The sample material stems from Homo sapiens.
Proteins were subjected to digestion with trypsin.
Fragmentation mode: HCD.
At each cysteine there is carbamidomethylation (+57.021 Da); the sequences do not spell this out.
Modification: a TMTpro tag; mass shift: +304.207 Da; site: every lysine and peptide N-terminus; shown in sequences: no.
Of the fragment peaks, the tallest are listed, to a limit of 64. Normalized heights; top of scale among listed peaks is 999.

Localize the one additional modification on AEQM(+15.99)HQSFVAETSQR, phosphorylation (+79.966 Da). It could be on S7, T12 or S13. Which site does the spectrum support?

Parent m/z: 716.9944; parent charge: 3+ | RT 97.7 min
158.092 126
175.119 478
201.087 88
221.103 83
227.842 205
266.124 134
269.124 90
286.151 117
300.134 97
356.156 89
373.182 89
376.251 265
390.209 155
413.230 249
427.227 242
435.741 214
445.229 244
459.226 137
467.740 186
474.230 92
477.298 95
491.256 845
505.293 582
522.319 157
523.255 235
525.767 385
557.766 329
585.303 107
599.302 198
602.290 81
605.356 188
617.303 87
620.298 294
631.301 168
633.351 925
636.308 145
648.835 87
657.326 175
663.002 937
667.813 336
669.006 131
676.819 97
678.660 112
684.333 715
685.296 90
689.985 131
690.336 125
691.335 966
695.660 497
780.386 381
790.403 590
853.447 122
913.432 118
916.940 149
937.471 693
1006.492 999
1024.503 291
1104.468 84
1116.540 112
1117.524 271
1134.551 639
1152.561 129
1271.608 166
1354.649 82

The modified site is S7, giving AEQM(+15.99)HQS(+79.97)FVAETSQR. On the basis of y4 at 491.256, y6 at 691.335 and y8 at 937.471, the site that fits is S7, not T12. A modification at S7 accounts for y4 at 491.256, y6 at 691.335 and y8 at 937.471, whereas one at S13 does not.

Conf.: very strong
Assignments: 158.092 [y1-NH3] | 175.119 [y1] | 201.087 [int. AE] | 266.124 [int. HQ] | 286.151 [y2-NH3] | 373.182 [y3-NH3] | 376.251 [b1] | 390.209 [y3] | 459.226 [b5++] | 474.230 [y4-NH3] | 477.298 [a2] | 491.256 [y4] | 505.293 [b2] | 523.255 [b6++] | 557.766 [b7-H3PO4++] | 602.290 [y5-H2O] | 605.356 [a3] | 620.298 [y5] | 631.301 [b8-H3PO4++] | 633.351 [b3] | 636.308 [y11-H3PO4++] | 684.333 [precursor-H3PO4+++] | 685.296 [y11++] | 691.335 [y6] | 695.660 [precursor-CH4SO+++] | 780.386 [b4] | 790.403 [y7] | 853.447 [b5-CH4SO] | 937.471 [y8] | 1006.492 [y9-H3PO4] | 1104.468 [y9] | 1134.551 [y10-H3PO4] | 1271.608 [y11-H3PO4]